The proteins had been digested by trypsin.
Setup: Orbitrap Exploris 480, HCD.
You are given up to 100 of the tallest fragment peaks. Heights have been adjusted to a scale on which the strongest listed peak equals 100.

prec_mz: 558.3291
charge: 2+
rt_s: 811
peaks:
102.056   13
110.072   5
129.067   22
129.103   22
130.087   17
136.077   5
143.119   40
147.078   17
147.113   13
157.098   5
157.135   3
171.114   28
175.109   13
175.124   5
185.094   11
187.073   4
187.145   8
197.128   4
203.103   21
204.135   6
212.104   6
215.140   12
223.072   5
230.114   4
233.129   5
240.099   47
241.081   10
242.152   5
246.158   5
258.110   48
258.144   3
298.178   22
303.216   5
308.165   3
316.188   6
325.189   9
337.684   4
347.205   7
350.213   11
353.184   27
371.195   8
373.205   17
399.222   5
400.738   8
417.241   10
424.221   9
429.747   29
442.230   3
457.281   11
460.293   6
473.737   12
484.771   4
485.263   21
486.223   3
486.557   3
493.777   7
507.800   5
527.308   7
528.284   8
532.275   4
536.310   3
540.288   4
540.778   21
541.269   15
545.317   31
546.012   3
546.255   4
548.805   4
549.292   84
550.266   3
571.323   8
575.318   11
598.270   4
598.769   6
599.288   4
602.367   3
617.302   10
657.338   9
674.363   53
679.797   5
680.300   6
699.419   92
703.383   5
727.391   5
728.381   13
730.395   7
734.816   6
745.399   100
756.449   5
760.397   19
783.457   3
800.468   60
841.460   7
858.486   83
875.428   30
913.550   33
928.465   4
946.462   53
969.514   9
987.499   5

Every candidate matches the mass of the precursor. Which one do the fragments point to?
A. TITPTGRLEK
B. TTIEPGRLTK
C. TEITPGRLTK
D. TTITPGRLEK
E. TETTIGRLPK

Option D. Matched fragment ions of the b and y series: 8 for A, 9 for B, 3 for C, 12 for D and 3 for E.

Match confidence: confident
Identified fragments:
- imm(E), 102.056
- y1-H2O, 129.103
- y1-NH3, 130.087
- y1, 147.113
- a2, 175.109
- b2-H2O, 185.094
- b2, 203.103
- y2-H2O, 258.144
- b3-H2O, 298.178
- b3, 316.188
- y6(2+), 350.213
- b4-H2O, 399.222
- y7(2+), 400.738
- b4, 417.241
- y8(2+), 457.281
- y9(2+), 507.800
- y5, 602.367
- y6, 699.419
- y7, 800.468
- y8, 913.550